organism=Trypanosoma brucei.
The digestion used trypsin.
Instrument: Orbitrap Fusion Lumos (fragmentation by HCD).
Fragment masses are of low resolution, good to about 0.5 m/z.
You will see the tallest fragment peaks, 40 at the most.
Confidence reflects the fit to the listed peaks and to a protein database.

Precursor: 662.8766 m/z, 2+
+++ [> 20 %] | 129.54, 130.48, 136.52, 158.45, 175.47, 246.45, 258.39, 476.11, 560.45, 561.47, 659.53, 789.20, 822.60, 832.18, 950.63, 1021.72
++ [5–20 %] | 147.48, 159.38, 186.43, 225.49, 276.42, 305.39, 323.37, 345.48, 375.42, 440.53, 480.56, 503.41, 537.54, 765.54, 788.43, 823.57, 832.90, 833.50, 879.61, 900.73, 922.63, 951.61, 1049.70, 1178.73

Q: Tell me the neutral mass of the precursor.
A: 1323.739 Da. Working: subtract the proton mass 1.00728 from the m/z, then multiply by 2.

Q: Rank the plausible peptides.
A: RLPIGPMNAVEK
Assignment confidence: 99%
Other contenders: none

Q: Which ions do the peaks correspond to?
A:
258.39 → y2-H2O
276.42 → y2
375.42 → y3
440.53 → b8 2+
476.11 → b9 2+
480.56 → b4
537.54 → b5
560.45 → y5
561.47 → y5 isotope
765.54 → b7
788.43 → y7
879.61 → b8
922.63 → a9
950.63 → b9
951.61 → b9 isotope
1021.72 → a10
1049.70 → b10
1178.73 → b11